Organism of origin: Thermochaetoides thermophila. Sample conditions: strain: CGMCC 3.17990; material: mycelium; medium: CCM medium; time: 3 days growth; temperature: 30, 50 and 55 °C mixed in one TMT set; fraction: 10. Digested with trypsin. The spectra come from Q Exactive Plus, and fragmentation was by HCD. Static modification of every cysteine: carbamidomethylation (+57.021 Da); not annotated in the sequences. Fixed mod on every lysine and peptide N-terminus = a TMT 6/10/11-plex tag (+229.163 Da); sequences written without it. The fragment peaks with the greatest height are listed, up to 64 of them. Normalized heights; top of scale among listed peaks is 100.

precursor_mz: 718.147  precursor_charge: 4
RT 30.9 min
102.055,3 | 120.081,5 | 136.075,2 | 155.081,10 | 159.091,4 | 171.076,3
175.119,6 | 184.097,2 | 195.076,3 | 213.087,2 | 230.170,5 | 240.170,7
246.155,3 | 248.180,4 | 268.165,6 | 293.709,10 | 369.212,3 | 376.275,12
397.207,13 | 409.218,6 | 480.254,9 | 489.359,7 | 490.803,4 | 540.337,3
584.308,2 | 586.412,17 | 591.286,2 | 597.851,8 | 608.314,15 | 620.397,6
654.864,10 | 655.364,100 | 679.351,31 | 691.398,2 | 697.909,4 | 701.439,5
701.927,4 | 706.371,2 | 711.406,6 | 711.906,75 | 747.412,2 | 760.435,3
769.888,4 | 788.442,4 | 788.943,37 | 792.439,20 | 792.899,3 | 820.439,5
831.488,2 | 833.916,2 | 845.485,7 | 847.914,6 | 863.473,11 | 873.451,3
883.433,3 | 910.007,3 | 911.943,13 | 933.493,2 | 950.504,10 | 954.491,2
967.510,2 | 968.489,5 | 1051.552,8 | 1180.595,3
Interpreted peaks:
175.119 y(1)
246.155 y(2)
409.218 y(3)
480.254 y(4)
608.314 y(5)
679.351 y(6)
792.439 y(7)
863.473 y(8)
950.504 y(9)
1051.552 y(10)
1180.595 y(11)
490.803 b(4)^2
540.337 b(5)^2
597.851 b(6)^2
655.364 b(7)^2
711.906 b(8)^2
760.435 b(9)^2
788.943 b(10)^2
845.485 b(11)^2
910.007 b(12)^2
591.286 y(5)-NH3
155.081 internal-PG
268.165 internal-IPG
397.207 internal-PGIE
102.055 immonium E
136.075 immonium Y
230.170 tag ion
Sequence: KVYMVDDIPGIETSALAQAYAR
Estimated probability: 90%
Monoisotopic mass: 2868.5461 Da | Intensity explained: 70% | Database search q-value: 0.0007 | Species: Chaetomium thermophilum